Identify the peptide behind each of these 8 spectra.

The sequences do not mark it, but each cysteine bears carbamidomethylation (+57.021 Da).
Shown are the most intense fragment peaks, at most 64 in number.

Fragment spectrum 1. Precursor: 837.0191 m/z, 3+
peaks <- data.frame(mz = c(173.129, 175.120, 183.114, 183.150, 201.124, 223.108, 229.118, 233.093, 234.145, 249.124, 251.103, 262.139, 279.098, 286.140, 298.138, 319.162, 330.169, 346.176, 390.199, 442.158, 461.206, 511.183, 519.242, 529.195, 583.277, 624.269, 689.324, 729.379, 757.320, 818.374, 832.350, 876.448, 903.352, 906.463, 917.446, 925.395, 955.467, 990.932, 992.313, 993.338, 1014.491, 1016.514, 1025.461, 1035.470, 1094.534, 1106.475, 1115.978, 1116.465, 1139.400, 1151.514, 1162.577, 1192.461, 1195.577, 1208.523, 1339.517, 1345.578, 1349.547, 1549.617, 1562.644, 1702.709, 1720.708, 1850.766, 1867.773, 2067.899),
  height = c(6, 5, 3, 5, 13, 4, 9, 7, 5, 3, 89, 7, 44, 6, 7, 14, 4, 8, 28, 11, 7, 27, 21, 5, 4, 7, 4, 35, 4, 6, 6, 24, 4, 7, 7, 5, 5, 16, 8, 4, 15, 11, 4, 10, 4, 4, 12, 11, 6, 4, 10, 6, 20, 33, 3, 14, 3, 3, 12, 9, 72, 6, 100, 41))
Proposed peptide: DYYSLFGTGCHGCDFPIEAGDK
Confidence in the match: very strong
Competing matches: none close
Modifications: only the fixed ones; Formula: C110H153N27O37S2; Mass error: -0.3 ppm; Taxon: Danio rerio
What each peak is: y17 = 1867.77; a2 = 251.10; y16 = 1720.71; b2 = 279.10; y19 = 2067.90; y7 = 729.38; y11 = 1208.52; y4 = 390.20; b4-H2O = 511.18; y8 = 876.45; y5 = 519.24; y18^2 = 990.93; y3 = 319.16; y12 = 1345.58; int(SL) = 201.12; y20^2 = 1115.98; y14 = 1562.64; b3 = 442.16; y16-H2O = 1702.71; y2 = 262.14; b5-H2O = 624.27; y15^2 = 832.35; int(SL-CO) = 173.13; y17-NH3 = 1850.77; y17-H2O^2 = 925.40; b4 = 529.20; y10 = 1151.51; int(PIEAGD) = 583.28; int(SL-H2O) = 183.11

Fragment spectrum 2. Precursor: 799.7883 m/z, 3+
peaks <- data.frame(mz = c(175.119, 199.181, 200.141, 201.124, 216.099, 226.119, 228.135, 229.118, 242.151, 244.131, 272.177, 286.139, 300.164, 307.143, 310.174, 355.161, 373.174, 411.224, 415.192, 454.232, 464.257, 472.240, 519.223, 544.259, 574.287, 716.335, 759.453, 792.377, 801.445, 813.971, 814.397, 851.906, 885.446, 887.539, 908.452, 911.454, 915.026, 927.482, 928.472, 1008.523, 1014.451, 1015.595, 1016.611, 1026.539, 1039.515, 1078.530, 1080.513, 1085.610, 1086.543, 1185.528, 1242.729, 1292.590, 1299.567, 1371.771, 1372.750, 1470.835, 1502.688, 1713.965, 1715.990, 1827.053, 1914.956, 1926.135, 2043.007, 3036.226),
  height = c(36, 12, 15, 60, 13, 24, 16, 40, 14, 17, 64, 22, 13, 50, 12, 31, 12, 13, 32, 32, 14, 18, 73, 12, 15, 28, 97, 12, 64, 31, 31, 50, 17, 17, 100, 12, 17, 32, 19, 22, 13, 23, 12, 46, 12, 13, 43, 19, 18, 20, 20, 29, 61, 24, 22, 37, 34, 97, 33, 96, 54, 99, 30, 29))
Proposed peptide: VEGSVVLSGVVENLQKPVVAFAR
Confidence in the match: very strong
Competing matches: none close
Modifications: none; Formula: C108H181N29O32; Mass error: +0.1 ppm; Taxon: Danio rerio
What each peak is: y18 = 1926.14; y16 = 1713.97; y7 = 759.45; y17 = 1827.05; a2 = 201.12; b2 = 229.12; y13 = 1470.84; y1 = 175.12; b5-H2O = 454.23; y15^2 = 813.97; b4-H2O = 355.16; int(GSV-H2O) = 226.12; y12 = 1371.77; y9 = 1015.60; b3 = 286.14; y11 = 1242.73; b5 = 472.24; int(GSV) = 244.13; y8 = 887.54; y4 = 464.26; b4 = 373.17

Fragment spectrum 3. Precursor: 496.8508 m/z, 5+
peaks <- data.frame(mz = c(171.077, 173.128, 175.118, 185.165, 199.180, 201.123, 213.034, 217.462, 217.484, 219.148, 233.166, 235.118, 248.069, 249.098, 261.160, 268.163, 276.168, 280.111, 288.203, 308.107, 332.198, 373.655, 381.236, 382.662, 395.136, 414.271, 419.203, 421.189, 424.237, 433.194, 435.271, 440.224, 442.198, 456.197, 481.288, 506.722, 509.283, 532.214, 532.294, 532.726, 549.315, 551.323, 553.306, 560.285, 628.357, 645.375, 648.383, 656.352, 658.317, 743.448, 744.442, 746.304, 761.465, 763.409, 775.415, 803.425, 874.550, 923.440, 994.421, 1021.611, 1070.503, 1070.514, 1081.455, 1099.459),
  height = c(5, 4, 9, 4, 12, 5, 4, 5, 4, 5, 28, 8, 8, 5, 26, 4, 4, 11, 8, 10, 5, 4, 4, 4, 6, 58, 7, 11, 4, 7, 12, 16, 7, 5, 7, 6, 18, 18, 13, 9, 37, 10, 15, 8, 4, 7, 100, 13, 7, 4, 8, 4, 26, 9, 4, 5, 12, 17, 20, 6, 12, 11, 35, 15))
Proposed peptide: EHIHSCFTSISCFLLPHPGLK
Confidence in the match: very strong
Competing matches: none close
Modifications: only the fixed ones; Formula: C112H170N30O30S2; Mass error: +1.4 ppm; Taxon: Danio rerio
What each peak is: y6 = 648.38; y4 = 414.27; b9-H2O = 1081.46; int(FL-CO) = 233.17; int(FL) = 261.16; y7 = 761.47; b8-H2O = 994.42; b9 = 1099.46; y8 = 874.55; int(CF-CO) = 280.11; int(CFL) = 421.19; int(CF) = 308.11; y5 = 551.32; int(SC) = 248.07; int(PH) = 235.12; y7-NH3 = 744.44; y9 = 1021.61; int(SCF) = 395.14; b8^2 = 506.72; b7^2 = 456.20; int(SI) = 201.12; b2-H2O = 249.10; b6-H2O = 746.30; int(SI-CO) = 173.13; y5^2 = 276.17; b6-H2O^2 = 373.66; int(PGL) = 268.16; y7^2 = 381.24; b6^2 = 382.66

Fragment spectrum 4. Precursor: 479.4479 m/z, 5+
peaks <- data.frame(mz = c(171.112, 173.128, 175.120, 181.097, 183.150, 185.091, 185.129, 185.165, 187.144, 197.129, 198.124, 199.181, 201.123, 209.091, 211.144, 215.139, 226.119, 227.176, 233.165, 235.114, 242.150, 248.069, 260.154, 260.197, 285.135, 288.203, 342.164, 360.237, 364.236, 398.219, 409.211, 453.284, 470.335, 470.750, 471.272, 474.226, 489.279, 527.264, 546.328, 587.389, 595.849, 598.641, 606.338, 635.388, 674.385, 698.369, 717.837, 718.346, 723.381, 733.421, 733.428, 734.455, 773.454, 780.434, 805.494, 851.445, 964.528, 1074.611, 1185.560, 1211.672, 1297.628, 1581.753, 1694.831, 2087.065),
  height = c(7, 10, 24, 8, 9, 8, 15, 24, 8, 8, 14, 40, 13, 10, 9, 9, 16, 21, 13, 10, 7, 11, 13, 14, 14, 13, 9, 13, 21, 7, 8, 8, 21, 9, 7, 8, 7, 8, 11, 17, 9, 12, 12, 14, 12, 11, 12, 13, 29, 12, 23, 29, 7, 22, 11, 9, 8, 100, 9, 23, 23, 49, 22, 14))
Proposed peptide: NKPLM[+15.9949]VIFHLEDCPHSQALK
Confidence in the match: strong
Competing matches: none close
Modifications: oxidation on M5; Formula: C106H169N29O30S2; Mass error: -0.0 ppm; Taxon: Danio rerio
What each peak is: y13 = 1581.75; y11 = 1297.63; y14 = 1694.83; y7 = 780.43; b2-NH3 = 226.12; y2 = 260.20; b6-CH4SO = 635.39; y15^3 = 598.64; y12^2 = 717.84; y5 = 546.33; b4 = 453.28; int(FHLE) = 527.26; b7-NH3^2 = 398.22; b8-H2O^2 = 471.27

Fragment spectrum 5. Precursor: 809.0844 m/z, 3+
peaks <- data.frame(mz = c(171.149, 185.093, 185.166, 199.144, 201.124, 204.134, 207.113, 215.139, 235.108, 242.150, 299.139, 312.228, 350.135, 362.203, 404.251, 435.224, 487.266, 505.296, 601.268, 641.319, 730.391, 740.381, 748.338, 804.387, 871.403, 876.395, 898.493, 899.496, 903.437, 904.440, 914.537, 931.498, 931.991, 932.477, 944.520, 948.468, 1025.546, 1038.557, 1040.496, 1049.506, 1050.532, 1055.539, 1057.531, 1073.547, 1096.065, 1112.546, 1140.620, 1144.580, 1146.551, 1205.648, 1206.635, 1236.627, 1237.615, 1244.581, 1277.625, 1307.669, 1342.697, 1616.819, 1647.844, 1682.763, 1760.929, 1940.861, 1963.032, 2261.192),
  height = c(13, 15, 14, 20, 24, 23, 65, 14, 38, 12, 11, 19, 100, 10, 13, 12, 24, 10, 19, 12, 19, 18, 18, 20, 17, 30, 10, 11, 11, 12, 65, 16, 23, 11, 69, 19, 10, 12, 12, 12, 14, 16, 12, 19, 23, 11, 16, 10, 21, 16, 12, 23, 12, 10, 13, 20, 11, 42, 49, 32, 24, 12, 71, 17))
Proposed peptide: YADLTTLGFTHYQPAQLTTVGK
Confidence in the match: very strong
Competing matches: none close
Modifications: none; Formula: C111H169N27O34; Mass error: -0.5 ppm; Taxon: Danio rerio
What each peak is: b3 = 350.14; y18 = 1963.03; y9 = 914.54; a2 = 207.11; y15 = 1647.84; b2 = 235.11; y16 = 1760.93; int(TV) = 201.12; y20^2 = 1096.07; y2 = 204.13; y17^2 = 931.50; y11 = 1205.65; int(LT) = 215.14; y4 = 404.25; y19^2 = 1038.56; int(QL) = 242.15; b16^2 = 904.44; y12 = 1342.70; y10-NH3 = 1025.55; y5 = 505.30

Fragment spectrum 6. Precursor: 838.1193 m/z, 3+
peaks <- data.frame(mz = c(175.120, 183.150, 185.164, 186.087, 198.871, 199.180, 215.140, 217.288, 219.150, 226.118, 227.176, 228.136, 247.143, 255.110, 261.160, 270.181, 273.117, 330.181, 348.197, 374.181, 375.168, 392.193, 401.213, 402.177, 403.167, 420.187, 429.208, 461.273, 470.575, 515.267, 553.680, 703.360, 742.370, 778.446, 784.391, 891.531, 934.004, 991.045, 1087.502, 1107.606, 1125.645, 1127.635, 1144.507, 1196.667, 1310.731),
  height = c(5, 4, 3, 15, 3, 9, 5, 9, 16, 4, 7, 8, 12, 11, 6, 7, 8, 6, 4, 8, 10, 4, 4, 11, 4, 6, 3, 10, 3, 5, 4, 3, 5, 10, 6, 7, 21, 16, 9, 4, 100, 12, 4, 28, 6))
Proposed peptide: ANSFIIGLEEELAPHLAFVGASVK
Confidence in the match: strong
Competing matches: none close
Modifications: none; Formula: C116H182N28O34; Mass error: -0.5 ppm; Taxon: Danio rerio
What each peak is: y11 = 1125.65; y12 = 1196.67; y18^2 = 934.00; int(FV-CO) = 219.15; b2 = 186.09; int(FV) = 247.14; b4-H2O = 402.18; b3-H2O = 255.11; y8 = 778.45; y5 = 461.27; int(II-CO) = 199.18; int(VGA) = 228.14; b3 = 273.12; int(II) = 227.18; y9 = 891.53; int(FI) = 261.16; b4 = 420.19; b5-H2O = 515.27; a4 = 392.19; b4-NH3 = 403.17

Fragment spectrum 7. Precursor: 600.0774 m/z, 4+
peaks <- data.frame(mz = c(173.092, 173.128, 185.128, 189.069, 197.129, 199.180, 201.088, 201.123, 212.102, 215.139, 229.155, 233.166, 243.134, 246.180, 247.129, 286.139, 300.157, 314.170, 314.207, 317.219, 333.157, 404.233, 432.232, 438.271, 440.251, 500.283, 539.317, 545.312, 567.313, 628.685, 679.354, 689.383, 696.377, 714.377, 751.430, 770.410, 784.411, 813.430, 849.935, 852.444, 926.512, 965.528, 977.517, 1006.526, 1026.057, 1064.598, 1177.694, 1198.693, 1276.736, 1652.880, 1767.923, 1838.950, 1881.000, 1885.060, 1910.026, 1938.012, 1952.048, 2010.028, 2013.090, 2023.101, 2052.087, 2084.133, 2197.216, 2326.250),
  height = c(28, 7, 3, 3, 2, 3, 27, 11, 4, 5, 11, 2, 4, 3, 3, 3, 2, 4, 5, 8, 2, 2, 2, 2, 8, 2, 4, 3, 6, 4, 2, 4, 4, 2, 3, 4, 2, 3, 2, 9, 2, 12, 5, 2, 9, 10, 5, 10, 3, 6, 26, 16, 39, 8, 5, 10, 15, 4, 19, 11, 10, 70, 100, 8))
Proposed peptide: AEIAELNRMIARLQNEIDAVK
Confidence in the match: strong
Competing matches: none close
Modifications: none; Formula: C102H177N31O33S; Mass error: -1.7 ppm; Taxon: Danio rerio
What each peak is: y19 = 2197.22; y18 = 2084.13; a2 = 173.09; b2 = 201.09; y17 = 2013.09; y2-NH3 = 229.16; y3 = 317.22; y20 = 2326.25; int(EI-CO) = 215.14; y16^3 = 628.69; y7-H2O = 770.41; int(EI) = 243.13; b3 = 314.17; int(IA) = 185.13; int(DAV) = 286.14; y2 = 246.18; int(IDA) = 300.16

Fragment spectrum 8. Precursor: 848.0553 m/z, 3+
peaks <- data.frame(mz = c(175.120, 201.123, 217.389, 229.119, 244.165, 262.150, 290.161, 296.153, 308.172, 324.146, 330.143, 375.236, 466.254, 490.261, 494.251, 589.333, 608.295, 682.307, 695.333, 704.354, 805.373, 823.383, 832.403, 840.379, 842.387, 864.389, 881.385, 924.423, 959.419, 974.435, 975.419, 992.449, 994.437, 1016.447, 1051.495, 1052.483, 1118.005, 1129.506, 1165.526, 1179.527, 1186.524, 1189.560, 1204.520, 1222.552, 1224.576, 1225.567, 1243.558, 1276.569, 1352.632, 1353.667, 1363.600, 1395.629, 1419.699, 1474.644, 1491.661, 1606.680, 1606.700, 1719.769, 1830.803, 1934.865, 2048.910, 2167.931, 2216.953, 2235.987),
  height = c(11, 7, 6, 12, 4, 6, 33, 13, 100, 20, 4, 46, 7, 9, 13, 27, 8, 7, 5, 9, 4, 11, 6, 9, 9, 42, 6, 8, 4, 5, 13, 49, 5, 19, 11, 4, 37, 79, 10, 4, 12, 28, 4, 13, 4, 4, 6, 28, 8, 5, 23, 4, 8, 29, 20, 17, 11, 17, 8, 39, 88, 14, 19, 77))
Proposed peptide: AVHWNSQIDQSFHQCDVDLSR
Confidence in the match: very strong
Competing matches: none close
Modifications: only the fixed ones; Formula: C108H160N34O36S; Mass error: -0.6 ppm; Taxon: Danio rerio
What each peak is: b3 = 308.17; y17 = 2048.91; y9 = 1129.51; y8 = 992.45; y3 = 375.24; y7 = 864.39; y16 = 1934.87; y18^2 = 1118.01; b3-H2O = 290.16; y12-NH3 = 1474.64; y10 = 1276.57; y5 = 589.33; y11 = 1363.60; int(HW) = 324.15; y12 = 1491.66; y18-H2O = 2216.95; y17-NH3^2 = 1016.45; y14 = 1719.77; b18 = 2167.93; y8-NH3 = 975.42; int(HW-CO) = 296.15; b4 = 494.25; int(ID) = 229.12; y19^2 = 1186.52; y1 = 175.12; y13 = 1606.70; b7 = 823.38; b9 = 1051.50; y6 = 704.35; y4 = 490.26; precursor-NH3^3 = 842.39; y15^2 = 924.42; y15-NH3 = 1830.80; b5 = 608.30; a4 = 466.25; int(LS) = 201.12; y11^2 = 682.31; y2 = 262.15; b6 = 695.33; y8-H2O = 974.44; y16-NH3^2 = 959.42; b7-H2O = 805.37; b12-H2O = 1395.63; int(NSQ) = 330.14

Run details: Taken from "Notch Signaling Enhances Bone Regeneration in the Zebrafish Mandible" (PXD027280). The biological source of the sample is Danio rerio. Protein cleavage by trypsin. MS instrument: Q Exactive HF. Multiply charged fragments may be listed at their singly charged m/z, since the data were charge-deconvoluted.